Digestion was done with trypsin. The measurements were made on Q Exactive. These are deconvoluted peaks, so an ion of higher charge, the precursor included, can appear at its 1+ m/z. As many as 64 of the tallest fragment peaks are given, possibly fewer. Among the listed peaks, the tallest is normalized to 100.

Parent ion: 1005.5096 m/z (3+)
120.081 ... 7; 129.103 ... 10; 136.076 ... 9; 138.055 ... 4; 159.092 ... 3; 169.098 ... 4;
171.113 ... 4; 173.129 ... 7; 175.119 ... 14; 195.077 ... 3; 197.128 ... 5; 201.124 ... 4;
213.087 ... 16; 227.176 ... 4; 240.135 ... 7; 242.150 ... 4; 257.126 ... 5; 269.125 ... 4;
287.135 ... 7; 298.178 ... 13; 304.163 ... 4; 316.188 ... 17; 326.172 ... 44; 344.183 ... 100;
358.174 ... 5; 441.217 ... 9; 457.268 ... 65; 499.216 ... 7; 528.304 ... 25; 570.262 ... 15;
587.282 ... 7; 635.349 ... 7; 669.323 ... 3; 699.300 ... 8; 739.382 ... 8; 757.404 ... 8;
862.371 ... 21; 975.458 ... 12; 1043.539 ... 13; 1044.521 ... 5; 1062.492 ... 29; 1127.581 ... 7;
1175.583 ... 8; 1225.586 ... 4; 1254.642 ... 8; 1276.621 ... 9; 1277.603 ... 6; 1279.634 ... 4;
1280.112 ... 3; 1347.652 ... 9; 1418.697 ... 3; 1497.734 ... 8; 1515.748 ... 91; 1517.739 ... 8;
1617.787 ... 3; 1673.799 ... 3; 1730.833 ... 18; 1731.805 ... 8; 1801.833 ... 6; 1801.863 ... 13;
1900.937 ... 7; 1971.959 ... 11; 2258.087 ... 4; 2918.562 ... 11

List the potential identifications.
(ac)-TSLLAQTTNAAVAGGTPAATLSLYEEHER (prob. 99%)

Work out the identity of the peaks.
136.076 immonium Y, 169.098 int PA, 171.113 int AV, 173.129 int SL-28, 175.119 y1, 201.124 int SL, 213.087 b2-18, 227.176 int LL, 240.135 int PAA, 242.150 int AAV, 257.126 int NAA, 287.135 y2-17, 304.163 y2, 316.188 a3, 326.172 b3-18, 344.183 b3, 358.174 int TNAA, 441.217 y3, 457.268 b4, 528.304 b5, 570.262 y4, 699.300 y5, 757.404 b7, 862.371 y6, 975.458 y7, 1043.539 b10, 1062.492 y8, 1175.583 y9, 1276.621 y10, 1279.634 y25^2+, 1347.652 y11, 1418.697 y12, 1497.734 y13-18, 1515.748 y13, 1673.799 y15, 1730.833 y16, 1801.863 y17, 1900.937 y18, 1971.959 y19, 2258.087 y22

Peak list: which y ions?
y1, y2, y3, y4, y5, y6, y7, y8, y9, y10, y11, y12, y13, y15, y16, y17, y18, y19, y22 and y25.

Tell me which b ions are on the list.
b3, b4, b5, b7 and b10.

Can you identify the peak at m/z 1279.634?
The signal at m/z 1279.634 is annotated y25^2+: the last 25 residues (AQTTNAAVAGGTPAATLSLYEEHER), charge 2+.

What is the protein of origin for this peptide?
Proteasome regulatory ATPase subunit 3 (Tb06.3A7.520, D6XHJ3), residues 2 to 30.